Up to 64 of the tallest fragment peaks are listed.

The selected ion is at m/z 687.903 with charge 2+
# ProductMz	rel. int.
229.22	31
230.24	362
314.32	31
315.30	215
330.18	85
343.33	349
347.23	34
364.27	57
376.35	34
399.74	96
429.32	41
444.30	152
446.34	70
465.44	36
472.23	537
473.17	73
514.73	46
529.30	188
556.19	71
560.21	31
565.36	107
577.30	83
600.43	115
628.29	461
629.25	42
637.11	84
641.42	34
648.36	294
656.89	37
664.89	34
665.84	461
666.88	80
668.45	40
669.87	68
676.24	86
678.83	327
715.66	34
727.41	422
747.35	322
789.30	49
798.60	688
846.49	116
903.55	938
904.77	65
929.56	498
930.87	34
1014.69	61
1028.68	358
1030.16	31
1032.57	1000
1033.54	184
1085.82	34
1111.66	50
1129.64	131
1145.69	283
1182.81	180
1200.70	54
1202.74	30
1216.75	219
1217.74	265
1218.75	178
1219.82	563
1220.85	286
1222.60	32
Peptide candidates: {"[+229.1629]-IEGVVAMVTAR": 0.99}
Modified residues: a TMT 6/10/11-plex tag on the N-terminus | Formula: C57[13C]4H108N15[15N]O17S | Calculated monoisotopic mass: 1373.7904 Da | Protein's organism: Paratrimastix pyriformis | Measured neutral mass: 1373.791 Da | Stretches of unproven order: none
Ion assignments: 229.22 y2-NH3, 315.30 a1, 330.18 y3-NH3, 343.33 b1, 347.23 y3, 429.32 y4-NH3, 444.30 a2, 446.34 y4, 472.23 b2, 473.17 b2 13C, 529.30 b3, 560.21 y5-NH3, 577.30 y5, 600.43 a4, 628.29 b4, 629.25 b4 13C, 648.36 y6, 678.83 precursor-H2O++, 727.41 b5, 747.35 y7, 798.60 b6, 846.49 y8, 903.55 y9, 929.56 b7, 1014.69 y10-H2O, 1028.68 b8, 1032.57 y10, 1033.54 y10 13C, 1111.66 b9-H2O, 1129.64 b9, 1182.81 b10-H2O, 1200.70 b10

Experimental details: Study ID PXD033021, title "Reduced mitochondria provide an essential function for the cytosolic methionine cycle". Sampled organism(s): Paratrimastix pyriformis. Sample details: material: cells; tmt channels: differential centrifugation subcellular fractions (LOPIT). Protein digestion was performed with trypsin. Instrument: Orbitrap Fusion; fragmentation: CID. Fragment masses are of low resolution, good to about 0.5 m/z.